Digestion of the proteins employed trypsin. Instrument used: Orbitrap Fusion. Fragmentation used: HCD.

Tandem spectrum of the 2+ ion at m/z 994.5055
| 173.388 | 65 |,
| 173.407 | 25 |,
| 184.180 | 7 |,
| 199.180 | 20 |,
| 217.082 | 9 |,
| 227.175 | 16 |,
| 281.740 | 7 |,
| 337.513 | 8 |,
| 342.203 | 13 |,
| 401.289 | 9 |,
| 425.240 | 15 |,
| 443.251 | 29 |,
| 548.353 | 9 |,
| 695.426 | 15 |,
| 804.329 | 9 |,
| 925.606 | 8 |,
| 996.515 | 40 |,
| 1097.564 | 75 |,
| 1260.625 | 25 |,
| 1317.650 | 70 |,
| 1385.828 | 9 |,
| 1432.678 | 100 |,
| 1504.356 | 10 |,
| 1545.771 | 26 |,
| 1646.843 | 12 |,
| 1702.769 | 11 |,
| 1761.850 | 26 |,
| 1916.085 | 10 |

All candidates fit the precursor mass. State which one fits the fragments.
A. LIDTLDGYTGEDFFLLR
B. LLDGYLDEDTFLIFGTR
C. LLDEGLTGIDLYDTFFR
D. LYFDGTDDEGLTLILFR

Option: A; peptide: LIDTLDGYTGEDFFLLR.

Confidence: confident, 99%
Marked peaks:
  199.180 a2
  217.082 internal DT
  227.175 b2
  342.203 b3
  401.289 y3
  425.240 b4-H2O
  443.251 b4
  548.353 y4
  695.426 y5
  996.515 y8
  1097.564 y9
  1260.625 y10
  1317.650 y11
  1432.678 y12
  1545.771 y13
  1761.850 y15